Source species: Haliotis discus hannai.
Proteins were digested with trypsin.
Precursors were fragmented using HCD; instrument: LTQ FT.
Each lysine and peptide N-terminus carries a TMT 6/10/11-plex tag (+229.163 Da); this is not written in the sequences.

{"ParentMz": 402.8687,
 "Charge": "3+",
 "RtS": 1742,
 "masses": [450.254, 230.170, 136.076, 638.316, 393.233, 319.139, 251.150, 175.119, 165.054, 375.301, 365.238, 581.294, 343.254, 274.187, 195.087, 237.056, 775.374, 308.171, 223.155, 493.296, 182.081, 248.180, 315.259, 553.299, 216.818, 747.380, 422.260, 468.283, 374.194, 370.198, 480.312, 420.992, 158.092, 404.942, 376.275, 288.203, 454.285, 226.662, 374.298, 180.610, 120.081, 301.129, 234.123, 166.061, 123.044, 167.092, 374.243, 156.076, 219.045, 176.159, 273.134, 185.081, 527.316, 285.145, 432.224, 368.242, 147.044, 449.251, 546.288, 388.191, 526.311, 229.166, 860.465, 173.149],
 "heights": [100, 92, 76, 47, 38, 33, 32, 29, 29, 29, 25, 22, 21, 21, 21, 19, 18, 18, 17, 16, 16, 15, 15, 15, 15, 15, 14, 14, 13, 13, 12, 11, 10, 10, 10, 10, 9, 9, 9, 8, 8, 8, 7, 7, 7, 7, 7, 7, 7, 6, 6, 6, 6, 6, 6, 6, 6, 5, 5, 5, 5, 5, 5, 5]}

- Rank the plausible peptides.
  YGMGHLHY, probability 99%

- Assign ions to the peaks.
  182.08  y1
319.14  y2
432.22  y3
285.15  y4 2+
393.23  b1
450.25  b2
581.29  b3
638.32  b4
775.37  b5
388.19  b5 2+
301.13  y2-H2O
365.24  a1
422.26  a2
553.30  a3
747.38  a5
308.17  int(GHL)
136.08  immonium Y
230.17  intact tag